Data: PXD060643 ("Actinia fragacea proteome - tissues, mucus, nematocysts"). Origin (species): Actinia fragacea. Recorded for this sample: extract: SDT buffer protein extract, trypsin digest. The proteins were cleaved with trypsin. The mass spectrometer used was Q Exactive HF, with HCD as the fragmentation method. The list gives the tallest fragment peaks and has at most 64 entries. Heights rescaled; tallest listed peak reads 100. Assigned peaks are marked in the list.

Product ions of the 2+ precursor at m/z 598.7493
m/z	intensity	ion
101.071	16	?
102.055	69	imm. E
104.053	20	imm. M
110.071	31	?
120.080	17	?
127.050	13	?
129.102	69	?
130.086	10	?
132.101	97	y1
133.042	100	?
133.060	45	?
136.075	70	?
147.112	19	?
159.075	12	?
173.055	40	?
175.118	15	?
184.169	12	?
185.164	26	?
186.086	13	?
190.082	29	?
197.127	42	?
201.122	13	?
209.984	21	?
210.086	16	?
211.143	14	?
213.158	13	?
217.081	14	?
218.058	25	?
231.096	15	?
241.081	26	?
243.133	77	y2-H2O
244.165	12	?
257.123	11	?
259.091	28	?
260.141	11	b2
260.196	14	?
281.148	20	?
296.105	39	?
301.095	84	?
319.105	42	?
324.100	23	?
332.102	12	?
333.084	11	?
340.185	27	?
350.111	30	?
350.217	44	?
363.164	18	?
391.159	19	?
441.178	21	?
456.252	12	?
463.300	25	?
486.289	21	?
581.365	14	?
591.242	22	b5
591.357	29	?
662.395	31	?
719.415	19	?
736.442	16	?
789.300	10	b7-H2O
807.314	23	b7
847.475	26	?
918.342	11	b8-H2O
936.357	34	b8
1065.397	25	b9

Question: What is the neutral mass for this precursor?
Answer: M = (m/z − 1.00728) × 2 = 1195.484 Da.

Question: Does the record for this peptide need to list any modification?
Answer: No modifications to list.

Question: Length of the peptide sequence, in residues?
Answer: Its length is 10 residues.

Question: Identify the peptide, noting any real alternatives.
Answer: MKDTDSEEEI
Estimated confidence: 99%
Next best: nothing close

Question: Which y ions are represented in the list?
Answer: y1.

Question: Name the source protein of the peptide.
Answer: Calmodulin-like protein 12 (LOC116309061, A0A6P8J6M5, Actinia tenebrosa), residues 375 to 384; it is shared, with other genes numbering 1.

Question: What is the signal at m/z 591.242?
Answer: Ion: b5. m/z: 591.242. Corresponds to the first 5 residues (MKDTD), charge 1+.